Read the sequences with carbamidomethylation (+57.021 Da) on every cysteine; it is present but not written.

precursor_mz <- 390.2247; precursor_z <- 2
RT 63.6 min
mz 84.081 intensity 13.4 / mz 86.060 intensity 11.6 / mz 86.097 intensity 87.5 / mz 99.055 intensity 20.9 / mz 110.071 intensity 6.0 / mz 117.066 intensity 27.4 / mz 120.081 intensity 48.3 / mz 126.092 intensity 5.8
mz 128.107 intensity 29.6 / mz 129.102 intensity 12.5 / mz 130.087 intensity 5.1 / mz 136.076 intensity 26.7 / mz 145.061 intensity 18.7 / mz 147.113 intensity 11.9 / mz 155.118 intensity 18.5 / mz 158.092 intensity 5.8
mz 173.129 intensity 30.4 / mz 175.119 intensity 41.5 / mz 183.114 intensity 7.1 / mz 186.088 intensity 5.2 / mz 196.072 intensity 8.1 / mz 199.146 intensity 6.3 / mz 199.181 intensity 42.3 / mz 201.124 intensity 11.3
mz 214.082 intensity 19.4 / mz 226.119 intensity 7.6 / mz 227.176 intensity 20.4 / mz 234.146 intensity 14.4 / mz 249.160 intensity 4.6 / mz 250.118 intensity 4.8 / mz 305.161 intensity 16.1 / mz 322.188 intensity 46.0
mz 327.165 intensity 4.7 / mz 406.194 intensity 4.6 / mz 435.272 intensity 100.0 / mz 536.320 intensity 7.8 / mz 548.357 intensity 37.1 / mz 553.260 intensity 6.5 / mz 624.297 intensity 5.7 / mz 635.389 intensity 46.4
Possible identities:
1. GSSLIFR (confidence 0.99)
Mods: none
Calculated mass: 778.4337 Da
Matched intensity: 72%
From protein: Mitochondrial carrier homolog (mtch, Q9U8L9)
Organism: Bombyx mori
Order not fixed by the main ion series: G1-S2
Fragment annotation: 86.097 is Imm-L/I, 117.066 is a2+, 120.081 is Imm-F, 145.061 is b2+, 158.092 is y1-NH3+, 173.129 is internal-SL-CO, 175.119 is y1+, 183.114 is internal-SL-H2O, 199.181 is internal-LI-CO, 201.124 is internal-SL, 214.082 is b3-H2O+, 227.176 is internal-LI, 305.161 is y2-NH3+, 322.188 is y2+, 327.165 is b4-H2O+, 435.272 is y3+, 548.357 is y4+, 635.389 is y5+

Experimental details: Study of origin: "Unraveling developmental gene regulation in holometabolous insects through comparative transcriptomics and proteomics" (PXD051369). The specimen is from Bombyx mori. Recorded for this sample: material: whole animal; time: egg, freshly laid (white); stage: egg. Proteins were cut into peptides with trypsin. Acquisition details: instrument Orbitrap Exploris 480, fragmentation HCD.